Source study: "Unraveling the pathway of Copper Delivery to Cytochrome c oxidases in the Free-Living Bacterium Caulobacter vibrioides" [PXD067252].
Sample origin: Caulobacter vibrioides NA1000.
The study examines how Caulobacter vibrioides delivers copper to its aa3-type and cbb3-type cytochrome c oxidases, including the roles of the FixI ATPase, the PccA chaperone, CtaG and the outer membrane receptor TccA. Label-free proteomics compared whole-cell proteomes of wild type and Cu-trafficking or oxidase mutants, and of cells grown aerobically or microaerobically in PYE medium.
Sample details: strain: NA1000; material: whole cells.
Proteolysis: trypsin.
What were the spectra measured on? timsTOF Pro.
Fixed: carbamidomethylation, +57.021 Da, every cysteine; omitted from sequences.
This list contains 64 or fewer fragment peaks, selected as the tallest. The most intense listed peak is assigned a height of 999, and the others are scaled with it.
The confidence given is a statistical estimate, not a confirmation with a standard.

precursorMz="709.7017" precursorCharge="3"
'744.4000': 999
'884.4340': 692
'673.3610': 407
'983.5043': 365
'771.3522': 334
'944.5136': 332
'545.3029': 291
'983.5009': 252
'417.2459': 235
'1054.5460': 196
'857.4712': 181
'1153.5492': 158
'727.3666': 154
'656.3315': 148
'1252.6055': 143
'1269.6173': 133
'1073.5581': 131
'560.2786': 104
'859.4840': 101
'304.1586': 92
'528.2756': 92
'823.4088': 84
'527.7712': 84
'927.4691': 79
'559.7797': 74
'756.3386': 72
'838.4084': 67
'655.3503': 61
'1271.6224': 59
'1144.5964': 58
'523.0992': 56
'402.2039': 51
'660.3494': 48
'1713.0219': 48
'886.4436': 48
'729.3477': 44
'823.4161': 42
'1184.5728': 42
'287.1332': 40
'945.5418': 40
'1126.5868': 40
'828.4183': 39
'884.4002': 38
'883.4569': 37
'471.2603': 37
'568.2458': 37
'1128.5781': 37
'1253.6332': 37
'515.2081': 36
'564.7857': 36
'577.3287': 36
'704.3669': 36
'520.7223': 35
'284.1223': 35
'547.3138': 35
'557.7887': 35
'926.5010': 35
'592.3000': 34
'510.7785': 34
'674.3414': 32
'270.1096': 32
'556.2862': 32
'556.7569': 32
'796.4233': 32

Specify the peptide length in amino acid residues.
The peptide is 19 residues long.

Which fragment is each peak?
y2 +ER	304.16
y3 +L	417.25
y4 +Q	545.30
y5 +Q	673.36
y6 +A	744.40
y8 +SI	944.51
y9 +E	1073.56
y10 +A	1144.60
b7	771.35
b8 +L	884.43
b9 +V	983.50
b10 +A	1054.55
b10(2+)	527.77
b11(2+) +E	592.30
y2-17	287.13
y4-17	528.28
y5-18	655.35
y5-17	656.33
y6-17	727.37
y8-18	926.50
y10-18	1126.59
b12-18	1252.61

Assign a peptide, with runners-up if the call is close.
* KPETDAQ[Deamidated]LVAESIAQQLER - probable